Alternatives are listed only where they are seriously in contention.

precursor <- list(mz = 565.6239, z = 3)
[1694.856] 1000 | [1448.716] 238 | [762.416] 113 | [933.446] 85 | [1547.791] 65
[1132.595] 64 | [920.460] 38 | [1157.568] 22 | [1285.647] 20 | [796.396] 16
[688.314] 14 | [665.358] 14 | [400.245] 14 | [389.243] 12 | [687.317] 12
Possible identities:
* FVYKEEHPFEK(+86.04)R, 0.90
Chemical formula: C80H115N19O22; Calculated mass: 1693.8464 Da; Precursor error: +2.0 ppm; Share of listed intensity explained: 92%; Bond coverage: 8 of 11; Protein match: Gamma-aminobutyric acid receptor-associated protein (Gabarap, Q9DCD6); Species: Mus musculus; Neutral mass: 1693.850 Da; Stretches of unproven order: F9-E10, K11-R12
Ion assignments:
389.243	y(2)+
665.358	y(4)+
762.416	y(5)+
796.396	b(6)+
933.446	b(7)+
1157.568	y(8)+
1285.647	y(9)+
1448.716	y(10)+
1547.791	y(11)+
1694.856	precursor+

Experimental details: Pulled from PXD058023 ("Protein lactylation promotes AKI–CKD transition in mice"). Species: Mus musculus. Digest: trypsin. Spectrometer: timsTOF Pro. Fragments with a clear isotope pattern were recalculated as singly charged ions.